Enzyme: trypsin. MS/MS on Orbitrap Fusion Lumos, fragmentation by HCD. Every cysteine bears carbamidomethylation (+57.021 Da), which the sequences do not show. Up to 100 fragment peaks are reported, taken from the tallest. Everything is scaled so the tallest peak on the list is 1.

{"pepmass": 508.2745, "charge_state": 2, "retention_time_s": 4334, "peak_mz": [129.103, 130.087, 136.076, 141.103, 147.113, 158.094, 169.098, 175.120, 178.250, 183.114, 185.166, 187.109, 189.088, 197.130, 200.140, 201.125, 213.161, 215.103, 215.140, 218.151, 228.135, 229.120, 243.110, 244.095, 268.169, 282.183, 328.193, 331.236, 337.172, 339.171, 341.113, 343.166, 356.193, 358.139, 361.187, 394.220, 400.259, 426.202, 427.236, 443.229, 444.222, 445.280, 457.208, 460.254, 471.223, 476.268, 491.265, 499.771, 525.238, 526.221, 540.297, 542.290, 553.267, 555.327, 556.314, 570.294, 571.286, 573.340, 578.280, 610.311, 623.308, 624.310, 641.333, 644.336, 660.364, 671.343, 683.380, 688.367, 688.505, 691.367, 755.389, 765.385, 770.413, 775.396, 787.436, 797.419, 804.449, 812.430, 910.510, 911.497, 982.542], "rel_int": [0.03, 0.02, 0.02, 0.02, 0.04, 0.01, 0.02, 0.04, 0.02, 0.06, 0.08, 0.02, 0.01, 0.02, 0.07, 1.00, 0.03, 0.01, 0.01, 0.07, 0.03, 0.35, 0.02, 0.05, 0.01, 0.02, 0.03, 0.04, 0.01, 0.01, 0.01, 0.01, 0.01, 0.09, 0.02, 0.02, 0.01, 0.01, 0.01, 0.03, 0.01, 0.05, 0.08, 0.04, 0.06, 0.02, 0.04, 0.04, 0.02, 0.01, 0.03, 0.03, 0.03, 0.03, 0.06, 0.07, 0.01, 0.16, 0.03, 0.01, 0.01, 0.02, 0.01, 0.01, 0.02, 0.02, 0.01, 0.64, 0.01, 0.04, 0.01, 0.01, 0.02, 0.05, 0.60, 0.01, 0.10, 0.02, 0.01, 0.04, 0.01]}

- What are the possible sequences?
  DLVDQNIAK
Confidence: very strong

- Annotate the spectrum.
  201.125: a2 | 688.367: y6 | 787.436: y7 | 229.120: b2 | 573.340: y5 | 358.139: internal-DQN | 185.166: internal-LV-CO | 457.208: internal-VDQN | 218.151: y2 | 200.140: y2-H2O | 556.314: y5-NH3 | 471.223: internal-DQNI | 445.280: y4 | 244.095: internal-DQ | 147.113: y1 | 331.236: y3 | 228.135: internal-NI | 213.161: internal-LV | 129.103: y1-H2O | 553.267: b5-H2O | 671.343: y6-NH3 | 770.413: y7-NH3 | 130.087: y1-NH3 | 243.110: internal-QN | 394.220: y7++ | 187.109: internal-VD-CO | 343.166: internal-VDQ | 356.193: internal-QNI | 215.103: internal-VD | 427.236: internal-QNIA